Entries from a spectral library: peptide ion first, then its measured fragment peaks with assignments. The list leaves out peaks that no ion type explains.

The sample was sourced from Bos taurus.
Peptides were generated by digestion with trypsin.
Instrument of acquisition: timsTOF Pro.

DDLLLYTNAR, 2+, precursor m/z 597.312
(231.059 4%) [b2]  (287.135 2%) [internal TNA]  (316.151 4%) [a3]  (344.145 37%) [b3]  (360.199 3%) [y3]  (429.236 2%) [a4]
(457.230 24%) [b4]  (461.247 23%) [y4]  (482.285 3%) [y8(2+)]  (542.320 5%) [a5]  (570.312 10%) [b5]  (588.304 4%) [prec-H2O(2+)]
(607.278 1%) [y5-NH3]  (624.309 80%) [y5]  (737.393 100%) [y6]  (850.479 42%) [y7]  (963.555 2%) [y8]
How sure: 0.99

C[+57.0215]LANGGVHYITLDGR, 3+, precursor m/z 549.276
(232.142 4%) [y2]  (246.128 20%) [a2]  (274.125 8%) [b2]  (330.166 2%) [internal TLD]  (345.159 3%) [b3]  (396.677 3%) [b8-NH3(2+)]
(405.190 7%) [b8(2+)]  (459.206 3%) [b4]  (460.254 3%) [y4]  (537.281 5%) [y9(2+)]  (543.268 11%) [b10(2+)]  (544.265 10%) [y5-NH3]
(561.297 14%) [y5]  (565.791 3%) [y10(2+)]  (585.277 10%) [b11-NH3(2+)]  (642.326 6%) [y12-H2O(2+)]  (674.382 13%) [y6]  (686.853 100%) [y13(2+)]
(699.326 5%) [b13-NH3(2+)]  (743.387 15%) [y14(2+)]  (819.439 3%) [y7-H2O]  (837.446 15%) [y7]  (974.506 32%) [y8]  (1187.617 39%) [y11]
(1283.637 7%) [y12-H2O]  (1301.655 45%) [y12]  (1354.678 26%) [y13-H2O]  (1467.760 6%) [y14-H2O]  (1485.781 21%) [y14]
How sure: 0.99

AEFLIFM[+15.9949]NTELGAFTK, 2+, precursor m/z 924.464
(261.161 9%) [internal FL]  (348.157 54%) [b3]  (374.245 5%) [internal FLI]  (395.228 27%) [y3]  (433.247 25%) [a4]  (461.239 100%) [b4]
(466.264 7%) [y4]  (523.287 27%) [y5]  (546.329 9%) [a5]  (574.321 82%) [b5]  (636.373 16%) [y6]  (637.803 10%) [y11(2+)]
(685.843 9%) [y12-NH3(2+)]  (694.357 14%) [y12(2+)]  (721.391 18%) [b6]  (750.891 13%) [y13(2+)]  (751.388 18%) [y13(2+) isotope]  (765.412 5%) [y7]
(815.414 4%) [y14-H2O(2+)]  (824.425 15%) [y14(2+)]  (866.466 5%) [y8]  (915.462 19%) [prec-H2O(2+)]  (918.476 5%) [b8-CH4SO]  (980.512 19%) [y9]
(1127.541 20%) [y10]  (1274.610 43%) [y11]  (1387.700 5%) [y12]  (1388.708 7%) [y12 isotope]
How sure: 0.99